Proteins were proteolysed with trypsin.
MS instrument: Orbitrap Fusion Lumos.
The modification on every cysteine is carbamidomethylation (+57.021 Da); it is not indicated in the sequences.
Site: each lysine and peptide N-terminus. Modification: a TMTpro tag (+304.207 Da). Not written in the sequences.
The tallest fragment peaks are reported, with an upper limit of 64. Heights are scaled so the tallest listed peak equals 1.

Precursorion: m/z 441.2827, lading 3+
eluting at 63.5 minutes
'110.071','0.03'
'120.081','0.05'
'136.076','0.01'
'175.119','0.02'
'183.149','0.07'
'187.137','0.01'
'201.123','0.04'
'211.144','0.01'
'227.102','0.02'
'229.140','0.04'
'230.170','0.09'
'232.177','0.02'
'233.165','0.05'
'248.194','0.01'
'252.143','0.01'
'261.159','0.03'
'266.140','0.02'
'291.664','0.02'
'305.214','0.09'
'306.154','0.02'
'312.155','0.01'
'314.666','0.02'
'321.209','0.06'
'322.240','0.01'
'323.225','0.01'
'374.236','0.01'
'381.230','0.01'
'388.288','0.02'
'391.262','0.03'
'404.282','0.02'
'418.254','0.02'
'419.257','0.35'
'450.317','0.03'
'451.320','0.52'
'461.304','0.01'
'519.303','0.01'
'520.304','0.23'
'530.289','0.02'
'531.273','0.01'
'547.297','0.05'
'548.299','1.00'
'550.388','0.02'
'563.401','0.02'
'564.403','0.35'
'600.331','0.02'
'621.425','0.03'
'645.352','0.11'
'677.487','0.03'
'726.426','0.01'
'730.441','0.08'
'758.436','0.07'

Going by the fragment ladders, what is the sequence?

The precursor has m/z 441.2827 and charge 3+, which gives a neutral mass of 1320.826 Da.

In the y series, reading runs from the C-terminus and begins at water plus a proton (19.018):
y1 451.320: +432.302 = K(+304.21)
y2 564.403: +113.083 = L/I
y3 677.487: +113.084 = L/I
Taking the last y ion from MH+ leaves 644.35 = an unresolved gap

b ions: N-terminus first, starting mass one proton (1.007):
b 419.257: +418.250 = perhaps N, or G + G, after taking off the terminal +304.21
b 548.299: +129.042 = perhaps E
b 645.352: +97.053 = P
b 758.436: +113.084 = L/I
Going from the last b ion to the whole peptide (MH+ minus water): 545.39 = possibly K(+304.21) + L/I

Together the steps give <gap 418.250><gap 129.042>PLLK, with each open stretch written as its mass. Leu and Ile weigh the same, so both are written L.

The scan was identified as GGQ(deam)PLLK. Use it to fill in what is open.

The gap of 418.250 is (tmtpro)-GG, calculated 418.250.
The gap of 129.042 is Q(deam), calculated 129.043.
The whole peptide comes to 1320.826 Da, against 1320.826 measured.

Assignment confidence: 98%
Fragment annotation: b(3) 548.299 | y(1) 451.320 | y(2) 564.403 | b(2) 419.257 | a(3) 520.304 | b(4) 645.352 | whole tag 305.214 | a(5) 730.441 | b(5) 758.436 | int PL-CO 183.149 | a(2) 391.262 | y(3) 677.487 | int Q(deam)P 227.102 | b(3)-H2O 530.289 | b(3)-NH3 531.273 | int PL 211.144